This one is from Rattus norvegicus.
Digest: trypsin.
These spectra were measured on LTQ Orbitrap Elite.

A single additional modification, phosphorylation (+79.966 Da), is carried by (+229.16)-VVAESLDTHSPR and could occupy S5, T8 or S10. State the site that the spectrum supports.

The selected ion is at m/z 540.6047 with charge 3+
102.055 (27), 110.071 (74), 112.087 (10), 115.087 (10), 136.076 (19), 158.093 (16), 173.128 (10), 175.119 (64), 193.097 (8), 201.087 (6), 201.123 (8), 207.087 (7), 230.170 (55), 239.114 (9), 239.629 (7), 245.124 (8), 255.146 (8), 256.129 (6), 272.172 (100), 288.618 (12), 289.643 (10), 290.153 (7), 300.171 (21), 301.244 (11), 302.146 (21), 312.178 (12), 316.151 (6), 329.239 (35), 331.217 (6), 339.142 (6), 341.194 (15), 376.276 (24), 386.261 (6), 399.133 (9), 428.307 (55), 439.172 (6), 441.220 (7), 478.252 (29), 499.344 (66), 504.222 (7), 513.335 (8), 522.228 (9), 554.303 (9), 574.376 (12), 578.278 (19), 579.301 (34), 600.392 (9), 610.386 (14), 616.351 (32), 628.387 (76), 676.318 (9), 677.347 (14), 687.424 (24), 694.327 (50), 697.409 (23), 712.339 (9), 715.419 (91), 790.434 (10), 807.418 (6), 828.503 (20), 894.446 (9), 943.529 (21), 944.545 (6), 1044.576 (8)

The ion evidence from y4++ at 288.618, y3 at 439.172 and b8 at 1044.576 matches a modified S10 and not a modification on T8. For b5 at 715.419, b6 at 828.503 and b7 at 943.529, S10 gives a match and placement on S5 gives none. The modified residue is S10: (+229.16)-VVAESLDTHS(+79.97)PR.

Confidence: almost certain
Peak identities: 272.172 [y2], 715.419 [b5], 628.387 [b4], 110.071 [H immonium], 499.344 [b3], 175.119 [y1], 230.170 [intact tag], 428.307 [b2], 694.327 [y6-H3PO4], 329.239 [b1], 579.301 [y5-H3PO4], 478.252 [y4-H3PO4], 102.055 [E immonium], 687.424 [a5], 697.409 [b5-H2O], 943.529 [b7], 828.503 [b6], 158.093 [y1-NH3], 341.194 [y3-H3PO4], 288.618 [y4++], 301.244 [a1], 112.087 [R-NH3 immonium], 173.128 [SL-CO internal], 894.446 [y8-H3PO4], 600.392 [a4], 239.114 [TH internal], 1044.576 [b8], 255.146 [y2-NH3], 201.123 [SL internal], 290.153 [y5-H3PO4++], 239.629 [y4-H3PO4++], 439.172 [y3], 807.418 [y7-H3PO4], 316.151 [SLD internal], 339.142 [y5++], 201.087 [AE internal]